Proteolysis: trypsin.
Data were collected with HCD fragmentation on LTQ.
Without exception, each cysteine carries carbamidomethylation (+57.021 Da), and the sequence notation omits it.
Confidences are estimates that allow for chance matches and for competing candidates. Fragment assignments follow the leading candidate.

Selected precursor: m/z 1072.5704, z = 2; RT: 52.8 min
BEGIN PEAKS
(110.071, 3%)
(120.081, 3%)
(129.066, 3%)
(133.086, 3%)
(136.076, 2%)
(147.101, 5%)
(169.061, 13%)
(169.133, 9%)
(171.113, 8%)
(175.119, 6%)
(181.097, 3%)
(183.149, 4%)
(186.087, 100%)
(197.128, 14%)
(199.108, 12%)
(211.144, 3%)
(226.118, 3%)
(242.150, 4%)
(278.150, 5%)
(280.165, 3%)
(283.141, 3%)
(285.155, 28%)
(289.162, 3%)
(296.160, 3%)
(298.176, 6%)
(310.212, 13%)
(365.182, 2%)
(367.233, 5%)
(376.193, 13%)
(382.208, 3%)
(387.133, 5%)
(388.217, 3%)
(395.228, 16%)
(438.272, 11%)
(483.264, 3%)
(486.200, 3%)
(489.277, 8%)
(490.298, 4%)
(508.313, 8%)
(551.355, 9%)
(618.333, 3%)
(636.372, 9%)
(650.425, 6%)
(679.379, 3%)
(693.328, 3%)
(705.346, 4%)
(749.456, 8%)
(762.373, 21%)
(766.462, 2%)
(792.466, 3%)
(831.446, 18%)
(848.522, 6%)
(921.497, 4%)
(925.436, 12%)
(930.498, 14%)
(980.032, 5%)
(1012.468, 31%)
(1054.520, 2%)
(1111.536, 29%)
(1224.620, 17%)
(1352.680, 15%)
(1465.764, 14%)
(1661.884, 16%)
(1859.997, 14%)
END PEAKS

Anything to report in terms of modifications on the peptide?
No, nothing to report.

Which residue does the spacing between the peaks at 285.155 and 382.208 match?
The separation is 97.053, consistent with proline (P) at residue mass 97.053.

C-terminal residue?
Arginine, R.

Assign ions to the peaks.
175.119  y1
289.162  y2
376.193  y3
489.277  y4
705.346  y6
762.373  y7
925.436  y8
1012.468  y9
1111.536  y10
1224.620  y11
1352.680  y12
1465.764  y13
1661.884  y15
831.446  y15^2+
1859.997  y17
930.498  y17^2+
980.032  y18^2+
186.087  b2
285.155  b3
382.208  b4
679.379  b7
792.466  b8
921.497  y17-18^2+
169.061  b2-17
365.182  b4-17
169.133  int. VP-28
171.113  int. PT-28
181.097  int. PT-18
197.128  int. VP
199.108  int. PT
242.150  int. LQ
278.150  int. PTP-18
280.165  int. VPT-18
296.160  int. PTP
298.176  int. VPT
310.212  int. PVL
395.228  int. VPTP
438.272  int. PVLQ
508.313  int. PTPVL
551.355  int. PVLQI
636.372  int. PTPVLQ
650.425  int. PVLQIV
136.076  imm Y

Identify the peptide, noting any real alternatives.
GQVPTPVLQIVSYGSEISNR, 99%

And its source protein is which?
L-arabinokinase (ARA1, O23461), residues 607 to 626; it is shared, with other genes numbering 3.

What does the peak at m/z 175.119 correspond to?
For m/z 175.119, the assignment is y1: the last residue (R), charge 1+.

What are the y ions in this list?
y1, y2, y3, y4, y6, y7, y8, y9, y10, y11, y12, y13, y15, y17 and y18.